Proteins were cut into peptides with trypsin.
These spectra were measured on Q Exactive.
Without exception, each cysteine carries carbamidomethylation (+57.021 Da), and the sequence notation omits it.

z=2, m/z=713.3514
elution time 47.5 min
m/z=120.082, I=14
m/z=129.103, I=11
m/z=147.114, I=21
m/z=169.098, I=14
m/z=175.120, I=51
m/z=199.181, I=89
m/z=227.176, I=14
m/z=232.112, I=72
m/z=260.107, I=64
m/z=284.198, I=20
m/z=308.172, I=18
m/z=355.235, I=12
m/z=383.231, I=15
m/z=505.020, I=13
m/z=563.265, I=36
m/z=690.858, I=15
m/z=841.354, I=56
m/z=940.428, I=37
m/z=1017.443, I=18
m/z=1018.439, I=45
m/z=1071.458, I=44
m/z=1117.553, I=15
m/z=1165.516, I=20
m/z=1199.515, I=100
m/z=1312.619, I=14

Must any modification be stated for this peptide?
None.

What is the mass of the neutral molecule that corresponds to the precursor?
In daltons, 1424.688, from (m/z − 1.00728) × 2.

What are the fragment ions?
- y1-H2O, 129.103
- y1, 147.114
- a2, 199.181
- b2, 227.176
- GAM internal, 260.107
- b3, 284.198
- b4, 355.235
- y5, 563.265
- y7, 841.354
- y8, 940.428
- y9, 1071.458
- y11, 1199.515
- y12, 1312.619

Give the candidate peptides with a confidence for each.
LIGAMVYDADETK, probability 0.99

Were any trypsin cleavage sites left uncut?
There are none.

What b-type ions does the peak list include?
b2, b3 and b4.

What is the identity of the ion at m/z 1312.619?
It is y12 at m/z 1312.619: the last 12 residues (IGAMVYDADETK), charge 1+.

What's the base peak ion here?
m/z 1199.515 is identified as y11, representing the last 11 residues (GAMVYDADETK), charge 1+.